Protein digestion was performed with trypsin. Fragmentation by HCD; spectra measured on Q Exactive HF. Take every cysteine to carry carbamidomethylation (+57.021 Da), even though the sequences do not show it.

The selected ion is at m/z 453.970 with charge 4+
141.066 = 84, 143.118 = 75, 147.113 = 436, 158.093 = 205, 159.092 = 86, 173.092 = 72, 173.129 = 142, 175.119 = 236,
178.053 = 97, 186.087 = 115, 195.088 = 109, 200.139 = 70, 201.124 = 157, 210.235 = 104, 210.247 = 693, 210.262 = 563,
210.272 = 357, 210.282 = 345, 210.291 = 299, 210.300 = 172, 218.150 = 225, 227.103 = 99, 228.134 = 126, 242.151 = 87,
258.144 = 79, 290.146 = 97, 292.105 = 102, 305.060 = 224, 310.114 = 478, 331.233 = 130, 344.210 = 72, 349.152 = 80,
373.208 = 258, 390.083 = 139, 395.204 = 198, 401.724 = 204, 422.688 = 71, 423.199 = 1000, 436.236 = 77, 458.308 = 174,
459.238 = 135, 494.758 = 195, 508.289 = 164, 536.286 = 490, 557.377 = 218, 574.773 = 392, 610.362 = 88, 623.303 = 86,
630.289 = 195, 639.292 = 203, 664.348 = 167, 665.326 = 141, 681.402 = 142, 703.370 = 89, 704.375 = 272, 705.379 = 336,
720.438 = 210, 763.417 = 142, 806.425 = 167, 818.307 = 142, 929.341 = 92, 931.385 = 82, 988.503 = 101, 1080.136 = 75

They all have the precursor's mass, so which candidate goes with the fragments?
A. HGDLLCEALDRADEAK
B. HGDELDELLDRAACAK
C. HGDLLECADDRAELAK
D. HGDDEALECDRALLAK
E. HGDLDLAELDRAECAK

C. How many b and y ions match? 10 for A, 4 for B, 15 for C, 5 for D and 5 for E.

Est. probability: 0.99
Fragment ions:
147.113: y1
218.150: y2
331.233: y3
344.210: y6++
401.724: y7++
459.238: y8++
988.503: y9
494.758: y9++
574.773: y10++
639.292: y11++
195.088: b2
310.114: b3
423.199: b4
536.286: b5
665.326: b6
200.139: y2-H2O
201.124: y2-NH3
630.289: y11-H2O++
292.105: b3-H2O
395.204: a4
508.289: a5